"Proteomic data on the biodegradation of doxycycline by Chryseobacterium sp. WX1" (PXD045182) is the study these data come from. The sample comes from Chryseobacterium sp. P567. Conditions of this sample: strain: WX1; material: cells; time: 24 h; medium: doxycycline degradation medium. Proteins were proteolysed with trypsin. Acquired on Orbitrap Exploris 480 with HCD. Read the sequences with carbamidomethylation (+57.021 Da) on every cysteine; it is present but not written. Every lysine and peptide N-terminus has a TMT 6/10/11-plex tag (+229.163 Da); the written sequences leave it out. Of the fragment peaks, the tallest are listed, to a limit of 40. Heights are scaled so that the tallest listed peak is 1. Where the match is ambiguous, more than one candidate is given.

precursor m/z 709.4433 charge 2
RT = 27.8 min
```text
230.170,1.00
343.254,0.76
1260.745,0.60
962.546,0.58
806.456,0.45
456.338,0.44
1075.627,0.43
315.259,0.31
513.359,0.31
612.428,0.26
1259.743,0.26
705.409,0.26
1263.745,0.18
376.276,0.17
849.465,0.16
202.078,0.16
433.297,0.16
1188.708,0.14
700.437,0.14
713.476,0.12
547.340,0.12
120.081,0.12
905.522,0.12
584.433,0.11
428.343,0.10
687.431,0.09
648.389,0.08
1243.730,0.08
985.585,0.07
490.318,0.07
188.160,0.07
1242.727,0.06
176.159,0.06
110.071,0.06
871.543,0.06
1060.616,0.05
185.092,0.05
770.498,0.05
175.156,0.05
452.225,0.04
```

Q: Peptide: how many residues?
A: 10 residues in total.

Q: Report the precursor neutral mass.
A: 1416.872 Da, where the mass equals 2 times (m/z − 1.00728).

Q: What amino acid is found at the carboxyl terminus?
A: It is lysine (K).

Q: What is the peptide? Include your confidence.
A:
1. LIGVTGTNGK, 0.99

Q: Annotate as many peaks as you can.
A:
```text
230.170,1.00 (tag ion)
343.254,0.76 (b1)
1260.745,0.60 (unknown)
962.546,0.58 (y8)
806.456,0.45 (y6)
456.338,0.44 (b2)
1075.627,0.43 (y9)
315.259,0.31 (a1)
513.359,0.31 (b3)
612.428,0.26 (b4)
1259.743,0.26 (unknown)
705.409,0.26 (y5)
1263.745,0.18 (unknown)
376.276,0.17 (y1)
849.465,0.16 (unknown)
202.078,0.16 (unknown)
433.297,0.16 (y2)
1188.708,0.14 (unknown)
700.437,0.14 (p-18^2)
713.476,0.12 (b5)
547.340,0.12 (y3)
120.081,0.12 (unknown)
905.522,0.12 (y7)
584.433,0.11 (a4)
428.343,0.10 (a2)
687.431,0.09 (unknown)
648.389,0.08 (y4)
1243.730,0.08 (unknown)
985.585,0.07 (b8)
490.318,0.07 (unknown)
188.160,0.07 (unknown)
1242.727,0.06 (unknown)
176.159,0.06 (unknown)
110.071,0.06 (unknown)
871.543,0.06 (b7)
1060.616,0.05 (unknown)
185.092,0.05 (unknown)
770.498,0.05 (b6)
175.156,0.05 (unknown)
452.225,0.04 (unknown)
```

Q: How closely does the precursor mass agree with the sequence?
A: Calc. m/z 709.4426, error +1.0 ppm.

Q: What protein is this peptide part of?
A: UDP-N-acetylmuramoyl-L-alanyl-D-glutamate--2,6-diaminopimelate ligase (murE, A0AAD0YXU3, Chryseobacterium indologenes), residues 106 to 115; the same sequence is also encoded elsewhere (other genes: 1).

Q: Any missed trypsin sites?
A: No missed sites.